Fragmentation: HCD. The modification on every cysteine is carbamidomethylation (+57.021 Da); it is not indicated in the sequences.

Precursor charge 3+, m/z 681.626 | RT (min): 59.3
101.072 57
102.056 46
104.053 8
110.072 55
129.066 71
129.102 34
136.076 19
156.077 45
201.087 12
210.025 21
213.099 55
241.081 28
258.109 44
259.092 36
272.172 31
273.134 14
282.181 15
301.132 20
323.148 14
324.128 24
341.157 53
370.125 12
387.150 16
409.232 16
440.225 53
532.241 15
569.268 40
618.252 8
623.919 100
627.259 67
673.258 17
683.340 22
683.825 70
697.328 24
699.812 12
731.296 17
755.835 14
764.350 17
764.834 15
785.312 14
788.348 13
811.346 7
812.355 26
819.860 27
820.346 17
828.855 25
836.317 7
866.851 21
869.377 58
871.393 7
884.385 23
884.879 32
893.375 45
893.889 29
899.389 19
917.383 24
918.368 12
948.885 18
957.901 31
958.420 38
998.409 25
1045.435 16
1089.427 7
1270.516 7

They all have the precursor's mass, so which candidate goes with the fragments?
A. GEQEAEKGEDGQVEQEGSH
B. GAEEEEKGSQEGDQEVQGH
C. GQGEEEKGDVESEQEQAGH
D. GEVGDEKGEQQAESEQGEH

GAEEEEKGSQEGDQEVQGH, choice B. For the b and y ions, the match counts are 3 for A, 19 for B, 2 for C and 1 for D.

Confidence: firm
Peak identities:
| m/z | ion |
|---|---|
| 101.07 | a2 |
| 102.06 | E immonium |
| 110.07 | H immonium |
| 129.07 | b2 |
| 156.08 | y1 |
| 201.09 | int. AE |
| 213.10 | y2 |
| 241.08 | int. EE-18 |
| 258.11 | b3 |
| 259.09 | int. EE |
| 323.15 | y3-18 |
| 324.13 | y3-17 |
| 341.16 | y3 |
| 387.15 | b4 |
| 440.23 | y4 |
| 569.27 | y5 |
| 627.26 | y12-17(2+) |
| 697.33 | y6 |
| 699.81 | y13(2+) |
| 755.84 | y14-17(2+) |
| 812.36 | y7 |
| 819.86 | y15-18(2+) |
| 820.35 | y15-17(2+) |
| 828.86 | y15(2+) |
| 869.38 | y8 |
| 884.39 | y16-18(2+) |
| 884.88 | y16-17(2+) |
| 893.38 | y16(2+) |
| 917.38 | b9 |
| 948.89 | y17-18(2+) |
| 957.90 | y17(2+) |
| 998.41 | y9 |
| 1045.44 | b10 |
| 1270.52 | y12 |